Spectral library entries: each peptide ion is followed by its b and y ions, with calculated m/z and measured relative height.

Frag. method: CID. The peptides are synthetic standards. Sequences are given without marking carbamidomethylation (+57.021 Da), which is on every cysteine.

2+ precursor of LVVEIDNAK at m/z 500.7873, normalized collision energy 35
{147.113, 1} "y(1)"
{213.160, 29} "b(2)"
{218.150, 1} "y(2)"
{312.228, 7} "b(3)"
{332.193, 2} "y(3)"
{394.711, 19} "y(7)(2+)"
{441.271, 7} "b(4)"
{444.245, 1} "y(8)(2+)"
{447.220, 9} "y(4)"
{554.355, 4} "b(5)"
{560.304, 13} "y(5)"
{669.382, 1} "b(6)"
{689.346, 25} "y(6)"
{783.425, 1} "b(7)"
{788.415, 100} "y(7)"
{854.462, 1} "b(8)"
{887.483, 1} "y(8)"

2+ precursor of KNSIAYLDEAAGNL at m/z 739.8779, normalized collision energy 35
{243.145, 7} "b(2)"
{246.145, 5} "y(2)"
{303.166, 11} "y(3)"
{330.177, 2} "b(3)"
{374.203, 14} "y(4)"
{395.727, 1} "b(7)(2+)"
{443.261, 23} "b(4)"
{445.241, 12} "y(5)"
{453.240, 1} "b(8)(2+)"
{514.298, 46} "b(5)"
{517.761, 2} "b(9)(2+)"
{553.280, 4} "b(10)(2+)"
{574.283, 16} "y(6)"
{588.798, 8} "b(11)(2+)"
{617.309, 16} "b(12)(2+)"
{677.362, 91} "b(6)"
{689.310, 51} "y(7)"
{790.446, 100} "b(7)"
{802.394, 60} "y(8)"
{905.473, 34} "b(8)"
{965.457, 56} "y(9)"
{1034.515, 31} "b(9)"
{1036.495, 48} "y(10)"
{1105.552, 50} "b(10)"
{1149.579, 5} "y(11)"
{1176.589, 55} "b(11)"
{1233.611, 21} "b(12)"
{1236.611, 4} "y(12)"
{1347.654, 2} "b(13)"
{1350.654, 1} "y(13)"

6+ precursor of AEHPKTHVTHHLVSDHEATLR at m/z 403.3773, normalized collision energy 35
{175.119, 24} "y(1)"
{188.436, 1} "b(5)(3+)"
{195.129, 3} "y(3)(2+)"
{201.087, 4} "b(2)"
{218.103, 2} "b(4)(2+)"
{222.119, 1} "b(6)(3+)"
{230.648, 2} "y(4)(2+)"
{281.144, 1} "y(7)(3+)"
{282.150, 2} "b(5)(2+)"
{288.203, 8} "y(2)"
{295.169, 4} "y(5)(2+)"
{310.154, 3} "y(8)(3+)"
{332.674, 8} "b(6)(2+)"
{334.510, 6} "b(9)(3+)"
{338.146, 38} "b(3)"
{343.177, 19} "y(9)(3+)"
{363.698, 16} "y(6)(2+)"
{380.197, 42} "b(10)(3+)"
{380.872, 71} "y(10)(3+)"
{389.251, 82} "y(3)"
{421.212, 9} "y(7)(2+)"
{425.883, 62} "b(11)(3+)"
{435.199, 13} "b(4)"
{460.288, 100} "y(4)"
{463.578, 20} "b(12)(3+)"
{464.728, 41} "y(8)(2+)"
{472.244, 52} "y(12)(3+)"
{496.600, 11} "b(13)(3+)"
{501.262, 15} "b(9)(2+)"
{505.927, 40} "y(13)(3+)"
{514.262, 42} "y(9)(2+)"
{525.611, 10} "b(14)(3+)"
{563.953, 14} "b(15)(3+)"
{569.791, 31} "b(10)(2+)"
{570.804, 14} "y(10)(2+)"
{584.636, 4} "y(15)(3+)"
{589.330, 14} "y(5)"
{618.319, 2} "y(16)(3+)"
{638.321, 6} "b(11)(2+)"
{639.333, 4} "y(11)(2+)"
{652.654, 1} "b(17)(3+)"
{661.017, 1} "y(17)(3+)"
{664.341, 1} "b(6)"
{676.333, 1} "b(18)(3+)"
{693.368, 1} "y(18)(3+)"
{710.016, 1} "b(19)(3+)"
{726.389, 1} "y(6)"
{744.397, 1} "b(13)(2+)"
{747.710, 1} "b(20)(3+)"
{758.387, 1} "y(13)(2+)"
{782.068, 1} "y(20)(3+)"
{801.400, 2} "b(7)"
{841.416, 1} "y(7)"
{845.426, 1} "b(15)(2+)"
{928.448, 1} "y(8)"
{1001.516, 1} "b(9)"
{1027.517, 1} "y(9)"

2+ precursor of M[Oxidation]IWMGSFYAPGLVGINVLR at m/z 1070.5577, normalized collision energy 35
{387.271, 3} "y(3)"
{447.206, 11} "b(3)"
{501.314, 5} "y(4)"
{519.327, 3} "y(10)(2+)"
{554.846, 1} "y(11)(2+)"
{578.247, 4} "b(4)"
{614.398, 1} "y(5)"
{635.268, 3} "b(5)"
{636.377, 5} "y(12)(2+)"
{671.420, 25} "y(6)"
{722.300, 7} "b(6)"
{753.427, 4} "y(14)(2+)"
{770.488, 12} "y(7)"
{847.458, 5} "y(16)(2+)"
{869.368, 10} "b(7)"
{883.572, 8} "y(8)"
{940.498, 20} "y(17)(2+)"
{940.594, 20} "y(9)"
{1032.432, 14} "b(8)"
{1037.647, 100} "y(10)"
{1103.469, 26} "b(9)"
{1108.684, 38} "y(11)"
{1200.522, 1} "b(10)"
{1257.543, 2} "b(11)"
{1271.747, 23} "y(12)"
{1370.627, 6} "b(12)"
{1418.815, 7} "y(13)"
{1469.696, 12} "b(13)"
{1505.848, 3} "y(14)"
{1526.717, 1} "b(14)"
{1562.869, 8} "y(15)"
{1639.801, 5} "b(15)"
{1693.909, 2} "y(16)"
{1753.844, 1} "b(16)"
{1852.912, 3} "b(17)"
{1879.989, 1} "y(17)"
{1965.997, 3} "b(18)"
{1993.073, 1} "y(18)"

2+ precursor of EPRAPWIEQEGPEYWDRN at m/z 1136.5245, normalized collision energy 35
{383.204, 1} "b(3)"
{404.189, 1} "y(3)"
{454.241, 1} "b(4)"
{590.268, 1} "y(4)"
{737.373, 1} "b(6)"
{753.331, 8} "y(5)"
{760.362, 1} "b(13)(2+)"
{850.457, 4} "b(7)"
{882.374, 1} "y(6)"
{909.908, 1} "y(14)(2+)"
{934.934, 1} "b(15)(2+)"
{945.426, 1} "y(15)(2+)"
{979.427, 6} "y(7)"
{979.500, 6} "b(8)"
{992.447, 1} "b(16)(2+)"
{1023.477, 27} "y(16)(2+)"
{1036.448, 20} "y(8)"
{1072.003, 100} "y(17)(2+)"
{1107.558, 6} "b(9)"
{1165.491, 1} "y(9)"
{1236.601, 8} "b(10)"
{1293.549, 7} "y(10)"
{1293.622, 7} "b(11)"
{1390.675, 2} "b(12)"
{1422.592, 1} "y(11)"
{1519.718, 3} "b(13)"
{1535.676, 1} "y(12)"
{1682.781, 1} "b(14)"
{1721.755, 1} "y(13)"
{1818.808, 2} "y(14)"
{1868.860, 1} "b(15)"
{1889.845, 2} "y(15)"
{1983.887, 5} "b(16)"

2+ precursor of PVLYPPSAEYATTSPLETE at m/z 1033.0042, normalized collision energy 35
{310.213, 3} "b(3)"
{378.151, 2} "y(3)"
{473.276, 16} "b(4)"
{491.235, 1} "y(4)"
{570.329, 10} "b(5)"
{588.288, 51} "y(5)"
{667.381, 1} "b(6)"
{675.320, 75} "y(6)"
{754.413, 5} "b(7)"
{776.367, 17} "y(7)"
{825.451, 8} "b(8)"
{877.415, 41} "y(8)"
{948.452, 19} "y(9)"
{954.493, 17} "b(9)"
{1111.515, 15} "y(10)"
{1117.556, 27} "b(10)"
{1188.594, 52} "b(11)"
{1240.558, 6} "y(11)"
{1289.641, 27} "b(12)"
{1311.595, 4} "y(12)"
{1390.689, 100} "b(13)"
{1477.721, 78} "b(14)"
{1495.680, 1} "y(14)"
{1574.774, 9} "b(15)"
{1592.733, 34} "y(15)"
{1687.858, 6} "b(16)"
{1755.796, 6} "y(16)"
{1816.900, 8} "b(17)"
{1917.948, 1} "b(18)"

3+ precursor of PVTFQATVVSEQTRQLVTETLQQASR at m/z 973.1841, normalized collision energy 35
{295.156, 2} "y(5)(2+)"
{298.176, 3} "b(3)"
{333.188, 3} "y(3)"
{351.698, 1} "y(6)(2+)"
{402.222, 4} "y(7)(2+)"
{445.245, 9} "b(4)"
{461.247, 6} "y(4)"
{466.743, 4} "y(8)(2+)"
{517.267, 4} "y(9)(2+)"
{566.801, 5} "y(10)(2+)"
{573.303, 9} "b(5)"
{589.305, 14} "y(5)"
{623.344, 2} "y(11)(2+)"
{644.340, 11} "b(6)"
{687.373, 5} "y(12)(2+)"
{702.389, 7} "y(6)"
{745.388, 9} "b(7)"
{765.423, 14} "y(13)(2+)"
{772.907, 9} "b(14)(2+)"
{803.437, 17} "y(7)"
{815.947, 14} "y(14)(2+)"
{836.936, 25} "b(15)(2+)"
{844.456, 11} "b(8)"
{879.977, 27} "y(15)(2+)"
{893.478, 25} "b(16)(2+)"
{932.480, 26} "y(8)"
{943.013, 38} "b(17)(2+)"
{943.525, 24} "b(9)"
{944.498, 55} "y(16)(2+)"
{988.014, 42} "y(17)(2+)"
{993.536, 7} "b(18)(2+)"
{1030.557, 5} "b(10)"
{1033.527, 35} "y(9)"
{1037.548, 64} "y(18)(2+)"
{1058.058, 18} "b(19)(2+)"
{1087.082, 33} "y(19)(2+)"
{1108.582, 10} "b(20)(2+)"
{1132.596, 20} "y(10)"
{1137.606, 59} "y(20)(2+)"
{1159.599, 5} "b(11)"
{1165.124, 12} "b(21)(2+)"
{1173.125, 77} "y(21)(2+)"
{1229.153, 26} "b(22)(2+)"
{1237.154, 30} "y(22)(2+)"
{1245.680, 10} "y(11)"
{1287.658, 17} "b(12)"
{1293.182, 10} "b(23)(2+)"
{1310.688, 38} "y(23)(2+)"
{1328.701, 21} "b(24)(2+)"
{1361.212, 100} "y(24)(2+)"
{1372.217, 14} "b(25)(2+)"
{1373.738, 6} "y(12)"
{1388.706, 8} "b(13)"
{1410.746, 6} "y(25)(2+)"
{1529.839, 1} "y(13)"
{1672.865, 1} "b(15)"
{1785.949, 1} "b(16)"
{1885.018, 1} "b(17)"
{1986.065, 1} "b(18)"

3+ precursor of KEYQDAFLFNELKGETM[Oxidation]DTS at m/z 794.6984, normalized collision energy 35
{258.145, 4} "b(2)"
{275.137, 3} "b(4)(2+)"
{322.124, 9} "y(3)"
{368.169, 2} "b(6)(2+)"
{421.208, 6} "b(3)"
{469.160, 10} "y(4)"
{498.245, 5} "b(8)(2+)"
{499.229, 8} "y(9)(2+)"
{549.267, 7} "b(4)"
{570.208, 40} "y(5)"
{628.801, 51} "b(10)(2+)"
{664.294, 33} "b(5)"
{694.306, 39} "y(12)(2+)"
{699.250, 17} "y(6)"
{735.331, 22} "b(6)"
{749.864, 48} "b(12)(2+)"
{750.848, 75} "y(13)(2+)"
{756.272, 56} "y(7)"
{813.912, 24} "b(13)(2+)"
{824.382, 7} "y(14)(2+)"
{842.422, 13} "b(14)(2+)"
{859.901, 9} "y(15)(2+)"
{882.399, 19} "b(7)"
{884.367, 18} "y(8)"
{906.944, 100} "b(15)(2+)"
{957.468, 39} "b(16)(2+)"
{981.443, 14} "y(17)(2+)"
{995.483, 14} "b(8)"
{997.451, 25} "y(9)"
{1030.985, 63} "b(17)(2+)"
{1088.499, 73} "b(18)(2+)"
{1127.496, 39} "y(19)(2+)"
{1139.023, 12} "b(19)(2+)"
{1142.552, 12} "b(9)"
{1240.536, 11} "y(11)"
{1256.595, 16} "b(10)"
{1385.637, 16} "b(11)"
{1387.605, 12} "y(12)"
{1498.721, 1} "b(12)"
{1500.689, 2} "y(13)"
{1913.928, 1} "b(16)"

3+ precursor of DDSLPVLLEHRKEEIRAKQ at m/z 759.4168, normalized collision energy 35
{231.061, 2} "b(2)"
{251.658, 1} "y(4)(2+)"
{275.171, 1} "y(2)"
{308.200, 1} "y(5)(2+)"
{318.093, 8} "b(3)"
{346.208, 1} "y(3)"
{431.177, 1} "b(4)"
{437.243, 1} "y(7)(2+)"
{501.291, 1} "y(8)(2+)"
{502.310, 1} "y(4)"
{528.230, 1} "b(5)"
{560.288, 1} "b(10)(2+)"
{579.341, 2} "y(9)(2+)"
{615.394, 4} "y(5)"
{627.298, 1} "b(6)"
{638.338, 2} "b(11)(2+)"
{647.871, 9} "y(10)(2+)"
{702.386, 4} "b(12)(2+)"
{712.392, 13} "y(11)(2+)"
{740.383, 1} "b(7)"
{744.436, 3} "y(6)"
{766.907, 1} "b(13)(2+)"
{768.934, 12} "y(12)(2+)"
{825.476, 21} "y(13)(2+)"
{831.428, 3} "b(14)(2+)"
{853.467, 1} "b(8)"
{873.479, 3} "y(7)"
{875.010, 5} "y(14)(2+)"
{923.536, 100} "y(15)(2+)"
{966.021, 2} "b(16)(2+)"
{980.079, 7} "y(16)(2+)"
{982.509, 1} "b(9)"
{1001.539, 3} "b(17)(2+)"
{1001.574, 3} "y(8)"
{1023.595, 9} "y(17)(2+)"
{1065.587, 5} "b(18)(2+)"
{1119.568, 1} "b(10)"
{1157.675, 1} "y(9)"
{1275.669, 1} "b(11)"
{1294.734, 1} "y(10)"
{1403.764, 1} "b(12)"
{1532.807, 1} "b(13)"
{1661.849, 1} "b(14)"

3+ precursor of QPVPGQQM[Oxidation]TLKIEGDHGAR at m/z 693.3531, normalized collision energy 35
{220.622, 1} "y(4)(2+)"
{226.119, 1} "b(2)"
{246.156, 1} "y(2)"
{278.135, 1} "y(5)(2+)"
{303.178, 5} "y(3)"
{325.187, 3} "b(3)"
{371.167, 3} "y(7)(2+)"
{422.240, 1} "b(4)"
{427.709, 3} "y(8)(2+)"
{440.236, 100} "y(4)"
{479.261, 1} "b(5)"
{491.757, 18} "y(9)(2+)"
{548.299, 6} "y(10)(2+)"
{555.263, 4} "y(5)"
{598.823, 10} "y(11)(2+)"
{607.320, 7} "b(6)"
{612.285, 28} "y(6)"
{669.366, 7} "b(12)(2+)"
{672.340, 16} "y(12)(2+)"
{733.887, 2} "b(13)(2+)"
{735.378, 1} "b(7)"
{736.370, 13} "y(13)(2+)"
{741.327, 36} "y(7)"
{762.398, 1} "b(14)(2+)"
{800.399, 6} "y(14)(2+)"
{819.911, 8} "b(15)(2+)"
{828.910, 11} "y(15)(2+)"
{854.411, 40} "y(8)"
{877.436, 75} "y(16)(2+)"
{882.414, 9} "b(8)"
{888.441, 1} "b(16)(2+)"
{926.970, 32} "y(17)(2+)"
{952.470, 3} "b(18)(2+)"
{975.497, 1} "y(18)(2+)"
{982.506, 15} "y(9)"
{983.461, 8} "b(9)"
{1095.591, 2} "y(10)"
{1096.546, 1} "b(10)"
{1196.638, 2} "y(11)"
{1224.641, 1} "b(11)"

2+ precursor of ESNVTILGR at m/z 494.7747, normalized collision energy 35
{175.119, 1} "y(1)"
{217.082, 2} "b(2)"
{232.140, 27} "y(2)"
{280.182, 1} "y(5)(2+)"
{331.125, 3} "b(3)"
{345.224, 61} "y(3)"
{386.737, 2} "y(7)(2+)"
{430.193, 14} "b(4)"
{430.253, 14} "y(8)(2+)"
{458.309, 26} "y(4)"
{531.241, 2} "b(5)"
{559.356, 100} "y(5)"
{644.325, 2} "b(6)"
{658.425, 5} "y(6)"
{757.409, 3} "b(7)"
{772.468, 6} "y(7)"
{814.430, 1} "b(8)"
{859.500, 1} "y(8)"

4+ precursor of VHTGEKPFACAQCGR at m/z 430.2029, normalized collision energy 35
{175.119, 2} "y(1)"
{196.589, 4} "y(3)(2+)"
{198.106, 1} "b(4)(2+)"
{218.119, 1} "b(6)(3+)"
{232.140, 17} "y(2)"
{237.135, 3} "b(2)"
{250.470, 1} "b(7)(3+)"
{260.618, 5} "y(4)(2+)"
{262.627, 1} "b(5)(2+)"
{296.137, 5} "y(5)(2+)"
{299.492, 1} "b(8)(3+)"
{323.171, 1} "b(9)(3+)"
{326.674, 1} "b(6)(2+)"
{338.182, 3} "b(3)"
{375.201, 1} "b(7)(2+)"
{376.515, 44} "b(10)(3+)"
{392.171, 100} "y(3)"
{395.204, 3} "b(4)"
{400.194, 21} "b(11)(3+)"
{442.880, 30} "b(12)(3+)"
{448.735, 13} "b(8)(2+)"
{484.253, 28} "b(9)(2+)"
{485.205, 4} "y(8)(2+)"
{494.559, 5} "y(13)(3+)"
{496.224, 15} "b(13)(3+)"
{515.231, 1} "b(14)(3+)"
{520.230, 29} "y(4)"
{524.246, 4} "b(5)"
{533.732, 3} "y(9)(2+)"
{564.269, 78} "b(10)(2+)"
{591.267, 16} "y(5)"
{599.787, 71} "b(11)(2+)"
{652.341, 1} "b(6)"
{662.300, 1} "y(11)(2+)"
{663.817, 16} "b(12)(2+)"
{690.811, 1} "y(12)(2+)"
{741.335, 1} "y(13)(2+)"
{743.832, 1} "b(13)(2+)"
{749.394, 1} "b(7)"
{751.297, 1} "y(6)"
{772.343, 1} "b(14)(2+)"
{822.335, 1} "y(7)"
{967.500, 1} "b(9)"
{1198.567, 1} "b(11)"

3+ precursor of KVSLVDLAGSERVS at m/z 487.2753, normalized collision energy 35
{205.118, 1} "y(2)"
{228.171, 1} "b(2)"
{245.635, 1} "y(4)(2+)"
{264.181, 1} "b(5)(2+)"
{289.151, 5} "y(5)(2+)"
{315.203, 1} "b(3)"
{317.661, 11} "y(6)(2+)"
{321.695, 1} "b(6)(2+)"
{353.180, 5} "y(7)(2+)"
{361.219, 7} "y(3)"
{378.237, 23} "b(7)(2+)"
{409.722, 3} "y(8)(2+)"
{413.755, 68} "b(8)(2+)"
{428.287, 4} "b(4)"
{442.266, 7} "b(9)(2+)"
{467.235, 5} "y(9)(2+)"
{490.262, 1} "y(4)"
{516.770, 1} "y(10)(2+)"
{527.355, 6} "b(5)"
{550.303, 5} "b(11)(2+)"
{573.312, 1} "y(11)(2+)"
{577.294, 13} "y(5)"
{628.354, 23} "b(12)(2+)"
{634.315, 54} "y(6)"
{642.382, 17} "b(6)"
{666.362, 1} "y(13)(2+)"
{677.888, 100} "b(13)(2+)"
{705.353, 7} "y(7)"
{755.466, 23} "b(7)"
{818.437, 1} "y(8)"
{826.503, 10} "b(8)"
{883.525, 2} "b(9)"